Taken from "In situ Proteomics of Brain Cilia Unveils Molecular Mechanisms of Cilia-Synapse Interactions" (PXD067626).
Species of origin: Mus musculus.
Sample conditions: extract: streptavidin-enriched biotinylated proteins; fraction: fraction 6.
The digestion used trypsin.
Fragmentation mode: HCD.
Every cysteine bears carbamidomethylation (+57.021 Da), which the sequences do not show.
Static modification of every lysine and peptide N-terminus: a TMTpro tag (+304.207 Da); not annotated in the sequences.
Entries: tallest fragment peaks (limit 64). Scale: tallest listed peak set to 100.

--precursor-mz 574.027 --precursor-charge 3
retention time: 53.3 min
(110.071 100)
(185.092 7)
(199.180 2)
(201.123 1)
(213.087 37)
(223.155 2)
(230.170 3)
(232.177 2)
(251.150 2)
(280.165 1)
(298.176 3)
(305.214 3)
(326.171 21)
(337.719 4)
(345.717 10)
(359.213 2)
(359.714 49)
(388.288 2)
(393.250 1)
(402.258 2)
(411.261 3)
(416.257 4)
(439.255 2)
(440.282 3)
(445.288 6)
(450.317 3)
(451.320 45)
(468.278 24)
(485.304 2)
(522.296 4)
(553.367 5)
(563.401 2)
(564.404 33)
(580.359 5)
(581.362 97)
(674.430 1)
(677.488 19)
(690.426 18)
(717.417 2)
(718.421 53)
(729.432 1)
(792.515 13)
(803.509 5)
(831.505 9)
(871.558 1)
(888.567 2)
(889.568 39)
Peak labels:
| m/z | ion |
|---|---|
| 451.320 | y1 +K |
| 564.404 | y2 +I |
| 677.488 | y3 +I |
| 792.515 | y4 +D |
| 889.568 | y5 +P |
| 445.288 | y5^2+ |
| 468.278 | b1 +Y |
| 581.362 | b2 +L |
| 718.421 | b3 +H |
| 359.714 | b3^2+ |
| 831.505 | b4 +I |
| 416.257 | b4^2+ |
| 522.296 | b6^2+ +PD |
| 871.558 | y5-18 |
| 440.282 | a1 |
| 553.367 | a2 |
| 690.426 | a3 |
| 803.509 | a4 |
| 185.092 | PD-28 internal |
| 213.087 | PD internal |
| 223.155 | LH-28 internal |
| 251.150 | LH internal |
| 326.171 | IPD internal |
| 439.255 | IPDI internal |
| 110.071 | imm H |
| 305.214 | tag ion |
Leading candidate: YLHIPDIIK, probability 0.99
Modifications: only the fixed ones | Formula: C70[13C]14H136N14[15N]4O19 | Theoretical neutral mass: 1719.0580 Da | Intensity explained: 92% | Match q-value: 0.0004 | Neutral mass: 1719.059 Da | Peptide ends: one end was not made by the enzyme